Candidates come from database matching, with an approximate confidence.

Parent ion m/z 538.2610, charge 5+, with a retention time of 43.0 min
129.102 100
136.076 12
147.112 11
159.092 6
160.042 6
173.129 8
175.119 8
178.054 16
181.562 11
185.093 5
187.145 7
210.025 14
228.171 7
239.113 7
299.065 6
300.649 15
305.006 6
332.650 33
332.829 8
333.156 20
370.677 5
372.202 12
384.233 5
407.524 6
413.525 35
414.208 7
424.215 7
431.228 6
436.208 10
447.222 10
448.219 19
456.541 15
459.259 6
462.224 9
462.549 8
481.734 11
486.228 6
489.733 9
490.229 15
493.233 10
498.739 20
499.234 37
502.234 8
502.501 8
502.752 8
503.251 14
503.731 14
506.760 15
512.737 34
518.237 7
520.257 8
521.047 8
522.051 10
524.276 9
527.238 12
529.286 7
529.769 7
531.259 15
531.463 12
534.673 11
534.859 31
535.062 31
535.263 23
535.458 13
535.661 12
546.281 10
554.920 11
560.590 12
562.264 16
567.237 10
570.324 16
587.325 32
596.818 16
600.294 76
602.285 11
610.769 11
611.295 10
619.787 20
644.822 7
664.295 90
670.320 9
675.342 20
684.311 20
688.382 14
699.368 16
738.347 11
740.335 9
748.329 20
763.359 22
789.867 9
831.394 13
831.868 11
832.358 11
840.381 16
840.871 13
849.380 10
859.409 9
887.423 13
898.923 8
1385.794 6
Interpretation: HTTERDFHVDEQTTVKVPMM(ox)NR
P(correct): 65%
Other candidates: HTTERDFHVDEQTTVKVPM(ox)MNR [35%]
Source protein: Alpha-1-antiproteinase (SERPINA1, P34955)
Location: 224-245
Protein's organism: Bos taurus
What each peak is (top candidate):
ion	m/z
y1	175.119
b2	239.113
y5-CH4SO++	300.649
y5++	332.650
y3-CH4SO	372.202
b10+++	413.525
b11+++	456.541
int(DFHV)	499.234
b8-H2O++	503.731
b8++	512.737
prec-NH3^5	534.859
prec-NH3^5 isotope	535.062
prec-NH3^5 2nd isotope	535.263
prec-NH3^5 3rd isotope	535.458
y9++	546.281
b9++	562.264
y4	567.237
y10++	596.818
y5-CH4SO	600.294
b10-H2O++	610.769
b10++	619.787
y5	664.295
b17+++	675.342
b11++	684.311
y6-CH4SO	699.368
b6	740.335
b12++	748.329
y6	763.359
b14-H2O++	840.381
b14-NH3++	840.871
b14++	849.380
b15++	898.923

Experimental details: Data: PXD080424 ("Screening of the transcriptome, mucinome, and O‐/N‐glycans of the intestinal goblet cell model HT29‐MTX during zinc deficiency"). organism=Homo sapiens. The digestion used trypsin. Instrument: Orbitrap Eclipse (fragmentation by HCD).